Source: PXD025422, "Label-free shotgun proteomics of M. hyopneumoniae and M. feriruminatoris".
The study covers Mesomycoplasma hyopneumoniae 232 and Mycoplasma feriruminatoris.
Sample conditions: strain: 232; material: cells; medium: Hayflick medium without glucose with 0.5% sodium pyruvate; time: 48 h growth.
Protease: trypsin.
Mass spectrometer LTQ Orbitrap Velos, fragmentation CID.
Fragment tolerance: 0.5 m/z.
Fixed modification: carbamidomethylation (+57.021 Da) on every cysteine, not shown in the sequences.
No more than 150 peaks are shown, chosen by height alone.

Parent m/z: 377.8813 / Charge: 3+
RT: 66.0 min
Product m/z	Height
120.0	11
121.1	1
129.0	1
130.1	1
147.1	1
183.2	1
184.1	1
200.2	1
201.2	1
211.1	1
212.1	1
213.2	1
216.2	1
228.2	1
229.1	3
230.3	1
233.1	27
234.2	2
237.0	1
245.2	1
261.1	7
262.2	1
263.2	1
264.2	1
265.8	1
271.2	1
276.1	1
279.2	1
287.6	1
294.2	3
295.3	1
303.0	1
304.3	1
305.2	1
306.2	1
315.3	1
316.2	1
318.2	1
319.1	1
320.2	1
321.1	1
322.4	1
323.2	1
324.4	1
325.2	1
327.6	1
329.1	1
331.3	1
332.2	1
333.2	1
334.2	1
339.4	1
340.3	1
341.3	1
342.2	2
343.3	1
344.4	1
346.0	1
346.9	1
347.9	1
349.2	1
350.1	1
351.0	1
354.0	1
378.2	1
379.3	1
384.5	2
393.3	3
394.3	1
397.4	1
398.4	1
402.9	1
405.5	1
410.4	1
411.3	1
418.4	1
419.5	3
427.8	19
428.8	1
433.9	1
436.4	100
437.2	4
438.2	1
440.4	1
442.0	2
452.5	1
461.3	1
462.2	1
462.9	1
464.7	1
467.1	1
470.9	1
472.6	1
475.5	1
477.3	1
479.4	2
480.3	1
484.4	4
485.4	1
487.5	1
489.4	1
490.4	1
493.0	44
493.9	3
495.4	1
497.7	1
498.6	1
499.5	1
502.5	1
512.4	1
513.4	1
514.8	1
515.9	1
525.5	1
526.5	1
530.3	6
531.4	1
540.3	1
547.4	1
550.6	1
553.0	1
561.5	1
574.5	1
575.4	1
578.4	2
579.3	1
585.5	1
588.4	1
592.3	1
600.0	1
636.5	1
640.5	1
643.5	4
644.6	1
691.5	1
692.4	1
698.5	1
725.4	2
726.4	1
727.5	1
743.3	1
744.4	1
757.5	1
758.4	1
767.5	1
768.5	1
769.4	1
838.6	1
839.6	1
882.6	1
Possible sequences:
* FLNNIHVFK [99%]
PTMs: none
Elemental formula: C55H82N14O12
Precursor mass error: -1.4 ppm
Share of listed intensity explained: 71%
Protein: Alanine--tRNA ligase (alaS, Q601M2)
Position in protein: 527-535
Organism: Mesomycoplasma hyopneumoniae
Neutral mass: 1130.622 Da
Fragment ions: 294.2 is y2, 393.3 is y3, 530.3 is y4, 643.5 is y5, 436.4 is y7++, 493.0 is y8++, 261.1 is b2, 427.8 is y7-NH3++, 233.1 is a2, 120.0 is immonium F, 394.3 is y3 isotope, 531.4 is y4 isotope, 644.6 is y5 isotope